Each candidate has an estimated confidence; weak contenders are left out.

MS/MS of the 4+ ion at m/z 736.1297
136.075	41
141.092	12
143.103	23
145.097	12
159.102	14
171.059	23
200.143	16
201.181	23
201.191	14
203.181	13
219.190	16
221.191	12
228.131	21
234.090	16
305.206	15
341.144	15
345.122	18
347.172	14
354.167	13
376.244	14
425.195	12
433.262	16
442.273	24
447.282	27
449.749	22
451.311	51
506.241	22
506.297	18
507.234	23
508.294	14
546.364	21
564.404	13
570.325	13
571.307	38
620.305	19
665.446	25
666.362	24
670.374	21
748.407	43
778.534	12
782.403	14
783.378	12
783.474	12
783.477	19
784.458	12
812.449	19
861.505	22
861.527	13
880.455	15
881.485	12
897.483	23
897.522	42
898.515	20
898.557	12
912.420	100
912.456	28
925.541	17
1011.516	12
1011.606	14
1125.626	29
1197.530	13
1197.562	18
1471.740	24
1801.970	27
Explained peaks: 666.362 y5 | 880.455 y7 +VD | 1801.970 y13 | 506.241 b4 | 912.420 b8 | 1197.562 b11 +VEG | 136.075 immonium Y
Putative peptide: [Acetyl]-SYGRPPPDVEGMTSLK[iTRAQ8plex]VDNLTYR [good]
Mods: acetylation on the N-terminus and an iTRAQ 8-plex tag on K16 | Formula: C122[13C]7H205N34[15N]O41S | Matched intensity: 19% | Bond coverage: 6 of 22 | From protein: Serine/arginine-rich splicing factor 2 (Srsf2, Q62093) | Position in protein: 2-24 | Protein's organism: Mus musculus | Measured neutral mass: 2940.490 Da

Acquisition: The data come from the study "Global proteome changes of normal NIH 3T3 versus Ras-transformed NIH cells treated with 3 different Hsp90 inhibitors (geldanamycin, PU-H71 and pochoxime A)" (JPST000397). Biological source: Mus musculus. Sample conditions: material: cultured fibroblast cells; time: 24 h treatment; medium: DMEM with 10% fetal bovine serum; mixed in run: normal NIH-3T3 and Ras-transformed NIH-3T3 cells treated with vehicle (DMSO), geldanamycin, PU-H71 or pochoxime A. Protease for the digest: trypsin. Spectra from TripleTOF 5600.